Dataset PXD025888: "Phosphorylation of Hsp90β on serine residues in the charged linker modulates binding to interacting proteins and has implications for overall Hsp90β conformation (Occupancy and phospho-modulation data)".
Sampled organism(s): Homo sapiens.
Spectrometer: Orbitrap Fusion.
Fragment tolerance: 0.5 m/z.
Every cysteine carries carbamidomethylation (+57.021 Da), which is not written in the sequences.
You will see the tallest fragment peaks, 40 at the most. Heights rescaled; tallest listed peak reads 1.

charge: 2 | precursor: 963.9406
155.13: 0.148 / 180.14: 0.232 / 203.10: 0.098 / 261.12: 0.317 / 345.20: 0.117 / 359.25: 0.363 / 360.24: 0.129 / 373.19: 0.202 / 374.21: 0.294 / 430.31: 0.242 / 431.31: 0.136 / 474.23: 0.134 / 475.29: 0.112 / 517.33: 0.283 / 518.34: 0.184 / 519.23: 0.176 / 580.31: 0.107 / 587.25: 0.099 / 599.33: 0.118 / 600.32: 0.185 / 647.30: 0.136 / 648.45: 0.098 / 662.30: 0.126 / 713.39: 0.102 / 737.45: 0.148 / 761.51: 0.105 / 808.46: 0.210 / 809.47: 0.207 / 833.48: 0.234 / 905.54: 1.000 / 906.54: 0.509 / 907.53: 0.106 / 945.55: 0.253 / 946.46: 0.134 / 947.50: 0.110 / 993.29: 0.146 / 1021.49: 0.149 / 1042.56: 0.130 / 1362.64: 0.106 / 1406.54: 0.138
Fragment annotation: 155.13 [y1]; 599.33 [y6]; 833.48 [y8]; 474.23 [y9^2]; 1406.54 [y13]; 261.12 [b2]; 374.21 [b3]; 587.25 [y11-18^2]
Proposed peptide: IM[+15.9949]LFTNEDNPHGNDSAK[+8.0142]
P(correct): 0.99
Modifications: oxidation on M2 and a heavy SILAC label on K17
Elemental formula: C74[13C]6H123N21[15N]2O30S
Precursor error: -0.1 ppm
Explained intensity: 19%
From protein: X-ray repair cross-complementing protein 6 (XRCC6, P12956)
Taxon: Homo sapiens